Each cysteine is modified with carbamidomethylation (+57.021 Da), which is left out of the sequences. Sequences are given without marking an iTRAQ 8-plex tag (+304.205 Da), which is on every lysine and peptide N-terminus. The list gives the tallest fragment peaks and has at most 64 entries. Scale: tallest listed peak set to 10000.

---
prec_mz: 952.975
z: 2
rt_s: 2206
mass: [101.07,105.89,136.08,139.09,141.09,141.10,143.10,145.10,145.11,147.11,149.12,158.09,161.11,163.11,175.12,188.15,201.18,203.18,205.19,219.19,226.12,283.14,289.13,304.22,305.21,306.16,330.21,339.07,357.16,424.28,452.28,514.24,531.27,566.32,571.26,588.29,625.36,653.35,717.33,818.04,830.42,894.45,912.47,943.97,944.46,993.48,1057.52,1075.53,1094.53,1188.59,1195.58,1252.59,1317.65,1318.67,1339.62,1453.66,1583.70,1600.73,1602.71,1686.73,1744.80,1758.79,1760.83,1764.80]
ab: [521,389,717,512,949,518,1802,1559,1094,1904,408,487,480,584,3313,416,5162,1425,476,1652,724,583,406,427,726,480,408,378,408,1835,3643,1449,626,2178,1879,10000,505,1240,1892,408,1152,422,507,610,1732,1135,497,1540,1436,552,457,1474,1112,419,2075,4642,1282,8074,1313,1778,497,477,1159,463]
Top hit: FNSGTTYIEGPQMR
How sure: 0.99
Calculated mass: 1903.9405 Da; Backbone bonds with an ion: 12 of 13; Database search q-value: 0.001; From protein: Uncharacterized protein (PCOR1329_LOCUS72574, A0ABN9X1I9); Protein positions: 152-165; Order not shown by the fragments: P11-Q12
Assigned peaks: imm. Q at 101.07 | imm. Y at 136.08 | y_1-NH3+ at 158.09 | y_1+ at 175.12 | int PQ at 226.12 | int GPQ at 283.14 | y_2-NH3+ at 289.13 | whole tag at 305.21 | y_2+ at 306.16 | int PQM at 357.16 | a_1+ at 424.28 | b_1+ at 452.28 | y_4-NH3+ at 514.24 | y_4+ at 531.27 | b_2+ at 566.32 | y_5-NH3+ at 571.26 | y_5+ at 588.29 | a_3+ at 625.36 | b_3+ at 653.35 | y_6+ at 717.33 | y_7+ at 830.42 | b_6-H2O+ at 894.45 | b_6+ at 912.47 | precursor-H2O++ at 943.97 | precursor-NH3++ at 944.46 | y_8+ at 993.48 | b_7-H2O+ at 1057.52 | b_7+ at 1075.53 | y_9+ at 1094.53 | y_10+ at 1195.58 | y_11+ at 1252.59 | b_9+ at 1317.65 | y_12+ at 1339.62 | y_13+ at 1453.66

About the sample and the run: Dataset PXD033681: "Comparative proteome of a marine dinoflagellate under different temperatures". Origin (species): Prorocentrum donghaiense. Experimental condition: material: cells; medium: K medium in filtered seawater (30 psu); itraq mix: 19, 22, 25 and 28 °C, two biological replicates each. Proteins were proteolysed with trypsin. The measurements used Q Exactive as the mass spectrometer and HCD for fragmentation.